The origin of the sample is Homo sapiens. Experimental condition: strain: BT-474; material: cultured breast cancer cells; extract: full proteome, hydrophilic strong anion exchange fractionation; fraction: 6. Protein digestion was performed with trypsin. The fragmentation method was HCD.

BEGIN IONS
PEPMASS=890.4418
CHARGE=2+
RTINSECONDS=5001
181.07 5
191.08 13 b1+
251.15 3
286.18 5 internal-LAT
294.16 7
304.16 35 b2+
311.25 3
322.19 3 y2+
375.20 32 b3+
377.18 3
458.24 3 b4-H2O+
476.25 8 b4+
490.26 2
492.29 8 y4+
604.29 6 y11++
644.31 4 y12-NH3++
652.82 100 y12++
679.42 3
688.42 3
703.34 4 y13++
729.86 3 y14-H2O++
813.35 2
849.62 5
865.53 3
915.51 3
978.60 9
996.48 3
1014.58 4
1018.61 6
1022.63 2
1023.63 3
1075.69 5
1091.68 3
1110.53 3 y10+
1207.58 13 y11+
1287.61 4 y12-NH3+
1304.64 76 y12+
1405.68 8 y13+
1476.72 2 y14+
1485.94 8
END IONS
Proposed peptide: [Carbamyl]-FLATPPNGNFADAVFR (prob. 99%)
Mods: carbamylation on the N-terminus
Chemical formula: C82H118N22O23
Precursor mass error: -2.8 ppm
Bonds covered: 8 of 15
Source protein: DnaJ homolog subfamily C member 13 (DNAJC13, O75165)